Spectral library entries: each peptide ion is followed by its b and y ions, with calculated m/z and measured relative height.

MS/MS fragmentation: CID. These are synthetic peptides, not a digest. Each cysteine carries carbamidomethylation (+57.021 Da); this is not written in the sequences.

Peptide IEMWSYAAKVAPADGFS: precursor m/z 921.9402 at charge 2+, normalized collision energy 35
m=1250.6238;h=1000 "b11"
m=593.2566;h=735 "y6"
m=869.4189;h=313 "b16 2+"
m=1179.5867;h=239 "b10"
m=664.2937;h=188 "y7"
m=891.4570;h=102 "y9"
m=952.4233;h=86 "b8"
m=962.4942;h=83 "y10"
m=1033.5312;h=78 "y11"
m=1283.6266;h=69 "y13"
m=1080.5183;h=56 "b9"
m=767.3740;h=53 "b14 2+"
m=1196.5946;h=50 "y12"
m=795.8847;h=47 "b15 2+"
m=763.3621;h=46 "y8"
m=1418.7137;h=43 "b13"
m=881.3862;h=39 "b7"
m=810.3491;h=37 "b6"
m=1533.7406;h=25 "b14"
m=800.8768;h=20 "y15 2+"
m=1469.7059;h=13 "y14"
m=647.2858;h=13 "b5"
m=425.1667;h=12 "y4"
m=560.2537;h=10 "b4"
m=374.1744;h=10 "b3"
m=1590.7621;h=9 "b15"
m=674.3419;h=9 "b12 2+"
m=642.3170;h=9 "y13 2+"
m=735.3566;h=8 "y14 2+"
m=1347.6765;h=7 "b12"
m=1600.7465;h=5 "y15"
m=865.3981;h=5 "y16 2+"
m=709.8605;h=5 "b13 2+"
m=496.2038;h=3 "y5"
m=625.8156;h=3 "b11 2+"
m=310.1397;h=2 "y3"
m=590.2970;h=2 "b10 2+"
m=598.8010;h=2 "y12 2+"
m=517.2693;h=1 "y11 2+"

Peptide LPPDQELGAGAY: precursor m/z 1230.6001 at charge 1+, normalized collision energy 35
m=1049.5262;h=1000 "b11"
m=921.4677;h=741 "b9"
m=1117.5160;h=546 "y11"
m=793.4091;h=365 "b7"
m=680.3250;h=338 "y7"
m=808.3835;h=266 "y8"
m=978.4891;h=230 "b10"
m=1020.4633;h=212 "y10"
m=438.1983;h=197 "y5"
m=850.4305;h=161 "b8"
m=551.2824;h=80 "y6"
m=423.2238;h=14 "b4"
m=381.1768;h=4 "y4"
m=923.4105;h=1 "y9"

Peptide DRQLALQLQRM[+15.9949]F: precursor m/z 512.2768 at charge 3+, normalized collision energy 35
m=469.7745;h=1000 "b8 2+"
m=685.3721;h=794 "b11 2+"
m=597.2814;h=638 "y4"
m=710.3654;h=558 "y5"
m=710.3981;h=558 "y11 2+"
m=413.2325;h=525 "b7 2+"
m=584.3151;h=352 "b5"
m=469.2228;h=315 "y3"
m=611.8544;h=263 "b10 2+"
m=349.2032;h=259 "b6 2+"
m=355.6863;h=244 "y5 2+"
m=419.7156;h=218 "y6 2+"
m=697.3992;h=216 "b6"
m=825.4577;h=206 "b7"
m=476.2577;h=173 "y7 2+"
m=838.4240;h=128 "y6"
m=533.8038;h=117 "b9 2+"
m=313.1216;h=79 "y2"
m=292.6612;h=68 "b5 2+"
m=166.0863;h=65 "y1"
m=299.1443;h=60 "y4 2+"
m=400.1939;h=42 "b3"
m=938.5418;h=33 "b8"
m=951.5081;h=17 "y7"
m=632.3475;h=17 "y10 2+"
m=272.1353;h=16 "b2"
m=257.1426;h=12 "b4 2+"
m=235.1150;h=7 "y3 2+"
m=568.3182;h=7 "y9 2+"
m=1022.5452;h=2 "y8"

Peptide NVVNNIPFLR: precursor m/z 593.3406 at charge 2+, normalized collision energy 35
m=532.3242;h=1000 "y4"
m=972.5625;h=491 "y8"
m=654.3569;h=413 "b6"
m=873.4941;h=364 "y7"
m=313.1870;h=140 "b3"
m=486.7849;h=136 "y8 2+"
m=214.1186;h=121 "b2"
m=645.4083;h=98 "y5"
m=541.2729;h=96 "b5"
m=759.4512;h=92 "y6"
m=1011.5622;h=55 "b9"
m=427.2299;h=28 "b4"
m=435.2714;h=26 "y3"
m=175.1190;h=18 "y1"
m=536.3191;h=14 "y9 2+"
m=288.2030;h=12 "y2"
m=751.4097;h=9 "b7"
m=437.2507;h=4 "y7 2+"
m=898.4781;h=4 "b8"
m=380.2292;h=2 "y6 2+"
m=323.2078;h=1 "y5 2+"

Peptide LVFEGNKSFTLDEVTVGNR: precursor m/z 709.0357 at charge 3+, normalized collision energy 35
m=546.2922;h=1000 "b5"
m=546.2994;h=1000 "y5"
m=740.8696;h=685 "b13 2+"
m=346.1833;h=598 "y3"
m=890.4618;h=498 "b16 2+"
m=956.9736;h=498 "y17 2+"
m=445.2223;h=460 "y8 2+"
m=445.2518;h=460 "y4"
m=676.3483;h=394 "b12 2+"
m=645.3679;h=337 "y6"
m=889.4374;h=275 "y8"
m=774.4105;h=189 "y7"
m=289.1619;h=119 "y2"
m=618.8348;h=118 "b11 2+"
m=818.9181;h=107 "y15 2+"
m=883.4394;h=89 "y16 2+"
m=1022.5306;h=83 "b9"
m=562.2928;h=75 "b10 2+"
m=1123.5782;h=70 "b10"
m=660.3351;h=67 "b6"
m=788.4301;h=66 "b7"
m=552.2882;h=58 "y10 2+"
m=1002.5214;h=54 "y9"
m=1236.6624;h=48 "b11"
m=489.2708;h=48 "b4"
m=501.7644;h=41 "y9 2+"
m=875.4622;h=40 "b8"
m=360.2282;h=40 "b3"
m=1103.5691;h=30 "y10"
m=1006.5078;h=29 "y18 2+"
m=213.1598;h=25 "b2"
m=669.3384;h=18 "y12 2+"
m=1351.6892;h=15 "b12"
m=1480.7318;h=11 "b13"
m=387.7089;h=9 "y7 2+"
m=323.1876;h=7 "y6 2+"
m=511.7689;h=4 "b9 2+"
m=1579.8003;h=4 "b14"
m=1579.8075;h=4 "y14"
m=1250.6376;h=3 "y11"
m=1337.6696;h=3 "y12"
m=438.2347;h=2 "b8 2+"
m=1465.7645;h=1 "y13"

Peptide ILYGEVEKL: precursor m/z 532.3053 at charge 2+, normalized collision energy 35
m=837.4352;h=1000 "y7"
m=227.1754;h=274 "b2"
m=674.3719;h=166 "y6"
m=804.4138;h=126 "b7"
m=932.5088;h=103 "b8"
m=419.2213;h=86 "y7 2+"
m=466.7580;h=85 "b8 2+"
m=675.3712;h=76 "b6"
m=390.2387;h=56 "b3"
m=576.3028;h=50 "b5"
m=260.1969;h=46 "y2"
m=950.5193;h=43 "y8"
m=488.3079;h=39 "y4"
m=389.2395;h=32 "y3"
m=617.3505;h=21 "y5"
m=475.7633;h=12 "y8 2+"
m=447.2602;h=9 "b4"

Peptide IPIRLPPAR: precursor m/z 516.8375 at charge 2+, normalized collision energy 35
m=858.5560;h=1000 "b8"
m=440.2616;h=868 "y4"
m=277.1765;h=836 "y5 2+"
m=553.3456;h=635 "y5"
m=460.2954;h=629 "y8 2+"
m=480.3293;h=574 "b4"
m=175.1190;h=516 "y1"
m=593.4133;h=329 "b5"
m=355.2270;h=174 "y6 2+"
m=211.1441;h=161 "b2"
m=411.7690;h=104 "y7 2+"
m=429.7816;h=104 "b8 2+"
m=394.2631;h=84 "b7 2+"
m=343.2088;h=81 "y3"
m=690.4661;h=66 "b6"
m=787.5189;h=56 "b7"
m=709.4468;h=47 "y6"
m=345.7367;h=45 "b6 2+"
m=324.2282;h=40 "b3"
m=822.5308;h=36 "y7"
m=246.1561;h=36 "y2"
m=919.5836;h=22 "y8"
m=297.2103;h=6 "b5 2+"

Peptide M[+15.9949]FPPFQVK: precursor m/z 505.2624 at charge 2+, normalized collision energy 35
m=715.4138;h=1000 "y6"
m=295.1111;h=320 "b2"
m=358.2105;h=88 "y6 2+"
m=618.3610;h=66 "y5"
m=392.1638;h=26 "b3"
m=863.4120;h=23 "b7"
m=862.4822;h=12 "y7"
m=374.2398;h=11 "y3"
m=764.3436;h=9 "b6"
m=636.2850;h=7 "b5"
m=246.1812;h=6 "y2"
m=261.1577;h=6 "y4 2+"
m=489.2166;h=5 "b4"
m=147.1128;h=5 "y1"
m=521.3082;h=4 "y4"
m=431.7447;h=2 "y7 2+"
m=309.6841;h=1 "y5 2+"